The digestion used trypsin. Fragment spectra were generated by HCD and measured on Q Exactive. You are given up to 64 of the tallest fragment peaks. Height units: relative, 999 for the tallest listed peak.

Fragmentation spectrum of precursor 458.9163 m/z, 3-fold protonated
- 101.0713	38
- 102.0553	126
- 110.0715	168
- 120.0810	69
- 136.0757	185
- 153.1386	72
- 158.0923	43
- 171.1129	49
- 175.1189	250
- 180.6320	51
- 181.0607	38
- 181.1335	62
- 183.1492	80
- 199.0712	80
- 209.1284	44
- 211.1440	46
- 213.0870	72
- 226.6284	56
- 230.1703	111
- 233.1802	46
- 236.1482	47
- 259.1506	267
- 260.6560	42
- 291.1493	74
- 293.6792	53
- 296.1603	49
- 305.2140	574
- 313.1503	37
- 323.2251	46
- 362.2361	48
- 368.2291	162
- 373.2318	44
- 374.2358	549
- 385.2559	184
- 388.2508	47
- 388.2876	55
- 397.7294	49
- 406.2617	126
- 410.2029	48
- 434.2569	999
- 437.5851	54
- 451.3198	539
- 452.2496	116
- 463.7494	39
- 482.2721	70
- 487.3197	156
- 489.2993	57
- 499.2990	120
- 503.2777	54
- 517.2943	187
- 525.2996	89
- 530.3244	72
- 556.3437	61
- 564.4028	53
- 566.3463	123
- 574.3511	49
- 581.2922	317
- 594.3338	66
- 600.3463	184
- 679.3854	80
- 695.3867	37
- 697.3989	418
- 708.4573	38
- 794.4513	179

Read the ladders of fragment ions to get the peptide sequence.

A neutral mass of 1373.727 Da follows from the precursor at m/z 458.9163 with charge 3+.

The y series is read from the C-terminus and starts from water plus a proton (19.018):
y1 175.1189: +156.1011 = R
y3 385.2559: +210.1370 = a gap that may be L/I + P (this step gives no order)
y4 499.2990: +114.0431 = N
y5 600.3463: +101.0473 = T
y6 697.3989: +97.0526 = P
y7 794.4513: +97.0524 = P
How far from the last y ion to MH+? 580.28 = a gap that may be E + M(+15.99), after taking off the terminal +304.21 (this step gives no order)

b series read N-terminus first; origin at a proton (1.007):
b1 434.2569: +433.2496 = E with the terminal +304.21
b2 581.2922: +147.0353 = M(+15.99)

These singly charged ions give only part of the sequence: [TMTpro]-EM[Oxidation]PPTN[210.1370]R.

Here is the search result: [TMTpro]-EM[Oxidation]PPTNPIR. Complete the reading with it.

- PI: calculated 210.137, observed 210.1370
Its calculated mass is 1373.730 Da, and the precursor gives 1373.727.

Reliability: 99%
Peak annotations:
- 175.1189: y1
- 385.2559: y3
- 499.2990: y4
- 600.3463: y5
- 697.3989: y6
- 794.4513: y7
- 397.7294: y7^2
- 434.2569: b1
- 581.2922: b2
- 158.0923: y1-17
- 368.2291: y3-17
- 482.2721: y4-17
- 679.3854: y6-18
- 517.2943: b2-64
- 406.2617: a1
- 437.5851: prec-64^3
- 296.1603: internal PPT
- 313.1503: internal PTN
- 410.2029: internal PPTN
- 102.0553: imm(E)
- 305.2140: intact tag